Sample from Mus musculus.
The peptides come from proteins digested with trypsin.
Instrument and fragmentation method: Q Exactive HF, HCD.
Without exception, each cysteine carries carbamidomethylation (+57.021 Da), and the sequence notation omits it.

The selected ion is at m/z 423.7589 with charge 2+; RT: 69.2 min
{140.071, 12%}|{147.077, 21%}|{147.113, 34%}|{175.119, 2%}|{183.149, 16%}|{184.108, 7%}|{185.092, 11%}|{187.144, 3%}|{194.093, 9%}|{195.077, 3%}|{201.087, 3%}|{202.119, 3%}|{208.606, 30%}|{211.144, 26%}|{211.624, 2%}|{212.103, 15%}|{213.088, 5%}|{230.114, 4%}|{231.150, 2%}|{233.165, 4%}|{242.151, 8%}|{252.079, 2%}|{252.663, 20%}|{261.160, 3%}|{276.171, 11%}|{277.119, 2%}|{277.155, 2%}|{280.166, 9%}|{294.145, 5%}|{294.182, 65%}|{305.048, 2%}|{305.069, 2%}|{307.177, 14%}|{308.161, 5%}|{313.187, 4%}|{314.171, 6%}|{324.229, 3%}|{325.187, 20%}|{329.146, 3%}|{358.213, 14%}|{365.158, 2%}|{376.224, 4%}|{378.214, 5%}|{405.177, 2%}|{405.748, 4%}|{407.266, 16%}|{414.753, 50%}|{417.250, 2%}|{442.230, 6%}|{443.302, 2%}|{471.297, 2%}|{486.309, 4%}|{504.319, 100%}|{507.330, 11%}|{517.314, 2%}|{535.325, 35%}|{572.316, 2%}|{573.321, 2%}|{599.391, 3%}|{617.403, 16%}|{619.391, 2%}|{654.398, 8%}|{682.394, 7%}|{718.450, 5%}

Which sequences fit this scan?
{"QTLPLFK": "confident"}

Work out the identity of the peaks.
504.319 y4+ | 294.182 y2+ | 414.753 prec-H2O++ | 535.325 b5-H2O+ | 147.113 y1+ | 211.144 int(LP) | 252.663 y4++ | 325.187 b3-H2O+ | 407.266 y3+ | 617.403 y5+ | 183.149 int(LP-CO) | 212.103 b2-H2O+ | 358.213 int(PLF) | 276.171 y2-H2O+ | 682.394 b6-H2O+ | 213.088 b2-NH3+ | 718.450 y6+ | 230.114 b2+ | 233.165 int(LF-CO) | 486.309 y4-H2O+ | 261.160 int(LF) | 202.119 a2+ | 324.229 int(LPL) | 471.297 int(LPLF) | 277.155 y2-NH3+

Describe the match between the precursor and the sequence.
The calculated m/z equals 423.7578; accordingly, the error equals +2.5 ppm.

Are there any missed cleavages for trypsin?
Zero.

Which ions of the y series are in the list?
y1, y2, y3, y4, y5 and y6.